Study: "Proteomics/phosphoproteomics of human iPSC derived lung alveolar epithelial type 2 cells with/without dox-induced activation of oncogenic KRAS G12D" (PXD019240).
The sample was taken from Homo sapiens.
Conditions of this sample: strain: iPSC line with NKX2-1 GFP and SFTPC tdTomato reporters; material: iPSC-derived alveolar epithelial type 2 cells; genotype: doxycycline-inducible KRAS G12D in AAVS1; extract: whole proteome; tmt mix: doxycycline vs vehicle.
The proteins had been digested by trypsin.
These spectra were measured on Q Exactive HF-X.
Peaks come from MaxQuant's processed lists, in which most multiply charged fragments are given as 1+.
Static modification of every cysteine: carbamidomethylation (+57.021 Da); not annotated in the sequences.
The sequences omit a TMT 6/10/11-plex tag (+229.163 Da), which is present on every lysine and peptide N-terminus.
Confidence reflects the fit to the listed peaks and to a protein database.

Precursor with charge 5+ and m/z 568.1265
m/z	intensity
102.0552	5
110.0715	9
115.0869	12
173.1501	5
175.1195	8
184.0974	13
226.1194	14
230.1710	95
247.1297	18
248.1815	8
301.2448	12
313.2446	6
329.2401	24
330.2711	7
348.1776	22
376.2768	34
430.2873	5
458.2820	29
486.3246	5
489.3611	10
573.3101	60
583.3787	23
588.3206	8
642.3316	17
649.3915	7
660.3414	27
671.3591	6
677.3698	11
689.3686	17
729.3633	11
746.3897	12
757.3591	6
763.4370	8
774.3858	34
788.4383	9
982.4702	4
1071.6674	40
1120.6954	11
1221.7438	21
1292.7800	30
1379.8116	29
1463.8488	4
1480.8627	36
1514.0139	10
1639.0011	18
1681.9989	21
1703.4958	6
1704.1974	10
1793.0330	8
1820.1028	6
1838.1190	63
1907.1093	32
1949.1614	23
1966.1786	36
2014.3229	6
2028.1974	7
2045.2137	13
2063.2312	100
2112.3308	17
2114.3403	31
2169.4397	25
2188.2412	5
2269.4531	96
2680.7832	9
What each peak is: imm E (102.0552), int. PQ (226.1194), whole tag (230.1710), a_1 (301.2448), b_1 (329.2401), y_1 (376.2768), a_2 (430.2873), b_2 (458.2820), int. QK (486.3246), y_2 (489.3611), b_3 (573.3101), int. PQK (583.3787), b_4-H2O (642.3316), y_3 (649.3915), b_4 (660.3414), a_5 (746.3897), b_5-NH3 (757.3591), y_4 (763.4370), b_5 (774.3858), b_7-NH3 (982.4702), y_5 (1120.6954), y_6 (1221.7438), y_7 (1292.7800), y_8 (1379.8116), y_9 (1480.8627), y_10-H2O (1820.1028), y_10 (1838.1190), y_11-NH3 (1949.1614), y_11 (1966.1786), y_12-H2O (2045.2137), y_12 (2063.2312), b_14 (2188.2412)
Putative peptide: VEDSNPQKTSATKNCLK, almost certain, 99%
Mods: only the fixed ones | Formula: C110[13C]16H214N28[15N]4O38S | Intensity explained: 61% | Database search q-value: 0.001 | Species: Homo sapiens | Precursor neutral mass: 2835.596 Da | Order not fixed by the main ion series: none